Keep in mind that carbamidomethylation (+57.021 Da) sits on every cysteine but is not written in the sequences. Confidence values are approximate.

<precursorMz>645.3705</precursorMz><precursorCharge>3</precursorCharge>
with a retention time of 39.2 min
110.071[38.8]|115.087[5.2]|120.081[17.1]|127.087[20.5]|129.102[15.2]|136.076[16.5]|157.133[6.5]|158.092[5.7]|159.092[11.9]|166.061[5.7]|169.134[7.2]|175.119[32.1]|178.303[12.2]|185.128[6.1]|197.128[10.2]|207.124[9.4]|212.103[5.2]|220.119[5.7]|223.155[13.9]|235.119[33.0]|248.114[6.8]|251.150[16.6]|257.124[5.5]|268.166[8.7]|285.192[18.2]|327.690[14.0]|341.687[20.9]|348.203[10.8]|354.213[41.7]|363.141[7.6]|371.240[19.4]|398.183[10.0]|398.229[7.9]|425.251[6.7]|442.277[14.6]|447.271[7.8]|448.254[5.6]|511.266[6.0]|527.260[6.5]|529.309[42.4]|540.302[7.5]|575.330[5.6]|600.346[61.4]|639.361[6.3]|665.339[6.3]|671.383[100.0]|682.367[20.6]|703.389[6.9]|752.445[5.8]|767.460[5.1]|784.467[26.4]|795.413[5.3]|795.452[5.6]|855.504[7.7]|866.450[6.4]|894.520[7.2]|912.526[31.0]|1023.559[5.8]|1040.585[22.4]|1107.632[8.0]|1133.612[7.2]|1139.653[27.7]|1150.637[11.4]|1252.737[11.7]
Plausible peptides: {"IK(+43.01)YPHIVQGAIAASAPVR": 0.70, "(+43.01)-IKYPHIVQGAIAASAPVR": 0.20}
Fragment ions under the best match:
110.071[38.8] <immonium H>|115.087[5.2] <unassigned>|120.081[17.1] <unassigned>|127.087[20.5] <unassigned>|129.102[15.2] <unassigned>|136.076[16.5] <immonium Y>|157.133[6.5] <internal-AI-CO>|158.092[5.7] <y1-NH3>|159.092[11.9] <unassigned>|166.061[5.7] <unassigned>|169.134[7.2] <internal-PV-CO>|175.119[32.1] <y1>|178.303[12.2] <unassigned>|185.128[6.1] <internal-AI>|197.128[10.2] <internal-PV>|207.124[9.4] <internal-PH-CO>|212.103[5.2] <unassigned>|220.119[5.7] <unassigned>|223.155[13.9] <internal-HI-CO>|235.119[33.0] <internal-PH>|248.114[6.8] <unassigned>|251.150[16.6] <internal-HI>|257.124[5.5] <internal-QGA>|268.166[8.7] <b2-NH3>|285.192[18.2] <b2>|327.690[14.0] <unassigned>|341.687[20.9] <b5++>|348.203[10.8] <internal-PHI>|354.213[41.7] <y3-NH3>|363.141[7.6] <unassigned>|371.240[19.4] <y3>|398.183[10.0] <internal-YPH>|398.229[7.9] <b6++>|425.251[6.7] <y4-NH3>|442.277[14.6] <y4>|447.271[7.8] <internal-PHIV>|448.254[5.6] <b3>|511.266[6.0] <internal-YPHI>|527.260[6.5] <unassigned>|529.309[42.4] <y5>|540.302[7.5] <b9++>|575.330[5.6] <internal-PHIVQ>|600.346[61.4] <y6>|639.361[6.3] <prec-H2O+++>|665.339[6.3] <b5-NH3>|671.383[100.0] <y7>|682.367[20.6] <b5>|703.389[6.9] <unassigned>|752.445[5.8] <unassigned>|767.460[5.1] <a6>|784.467[26.4] <y8>|795.413[5.3] <unassigned>|795.452[5.6] <b6>|855.504[7.7] <y9>|866.450[6.4] <unassigned>|894.520[7.2] <b7>|912.526[31.0] <y10>|1023.559[5.8] <y11-NH3>|1040.585[22.4] <y11>|1107.632[8.0] <unassigned>|1133.612[7.2] <b10-NH3>|1139.653[27.7] <y12>|1150.637[11.4] <b10>|1252.737[11.7] <y13>

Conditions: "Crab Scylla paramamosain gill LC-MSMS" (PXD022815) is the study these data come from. Sampled organism(s): Scylla paramamosain. Digestion of the proteins employed trypsin. Recorded with HCD fragmentation (instrument: Orbitrap Fusion Lumos).